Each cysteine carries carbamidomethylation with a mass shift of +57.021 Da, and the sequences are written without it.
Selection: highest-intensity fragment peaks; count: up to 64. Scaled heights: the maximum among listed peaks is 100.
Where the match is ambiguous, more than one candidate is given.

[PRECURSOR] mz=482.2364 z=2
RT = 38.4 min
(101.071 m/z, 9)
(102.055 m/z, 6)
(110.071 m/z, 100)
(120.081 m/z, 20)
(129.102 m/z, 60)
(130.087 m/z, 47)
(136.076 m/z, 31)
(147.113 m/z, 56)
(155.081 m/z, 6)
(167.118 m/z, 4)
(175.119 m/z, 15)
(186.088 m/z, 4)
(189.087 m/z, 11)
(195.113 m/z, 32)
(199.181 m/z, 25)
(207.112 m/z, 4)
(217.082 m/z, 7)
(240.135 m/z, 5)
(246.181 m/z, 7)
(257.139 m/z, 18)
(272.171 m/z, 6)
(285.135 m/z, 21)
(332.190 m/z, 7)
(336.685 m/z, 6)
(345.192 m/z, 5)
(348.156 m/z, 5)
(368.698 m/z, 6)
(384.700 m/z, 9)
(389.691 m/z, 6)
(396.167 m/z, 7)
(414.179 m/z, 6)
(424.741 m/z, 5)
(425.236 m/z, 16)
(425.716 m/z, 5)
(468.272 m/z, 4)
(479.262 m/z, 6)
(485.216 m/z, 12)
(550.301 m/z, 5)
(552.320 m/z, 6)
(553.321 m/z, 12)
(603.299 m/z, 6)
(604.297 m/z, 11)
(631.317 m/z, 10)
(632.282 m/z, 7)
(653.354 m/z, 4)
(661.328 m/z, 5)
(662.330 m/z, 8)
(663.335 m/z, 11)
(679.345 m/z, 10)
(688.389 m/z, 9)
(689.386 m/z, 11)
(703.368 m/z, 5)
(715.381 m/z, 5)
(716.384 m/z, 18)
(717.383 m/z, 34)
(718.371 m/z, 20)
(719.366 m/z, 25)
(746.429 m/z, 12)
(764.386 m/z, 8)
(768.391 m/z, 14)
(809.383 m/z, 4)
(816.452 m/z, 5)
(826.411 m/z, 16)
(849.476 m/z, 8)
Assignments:
m/z 101.071: imm(Q)
m/z 102.055: imm(E)
m/z 110.071: imm(H)
m/z 120.081: imm(F)
m/z 129.102: y1-H2O
m/z 130.087: y1-NH3
m/z 147.113: y1
m/z 240.135: y4++
m/z 257.139: a2
m/z 285.135: b2
m/z 332.190: y3
m/z 348.156: internal FEA
m/z 396.167: b3-H2O
m/z 414.179: b3
m/z 479.262: y4
m/z 485.216: b4
m/z 550.301: y5
m/z 632.282: b5
m/z 661.328: y6-H2O
m/z 679.345: y6
m/z 809.383: y7-NH3
m/z 826.411: y7
Sequence: HFEAFGQK [confident]
Modified residues: none | Formula: C45H62N12O12 | Theoretical neutral mass: 962.4610 Da | Precursor error: -2.9 ppm | Matched intensity: 49% | Bond coverage: 6 of 7 | Observed mass: 962.458 Da | Cleavage: one end was not made by the enzyme

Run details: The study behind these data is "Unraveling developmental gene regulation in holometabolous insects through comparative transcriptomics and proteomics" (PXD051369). The sample comes from Bombyx mori. Conditions of this sample: material: whole animal; time: pupa, day 3 post-pupation; stage: pupa. Protease: trypsin. Spectra from Orbitrap Exploris 480, fragmentation method HCD.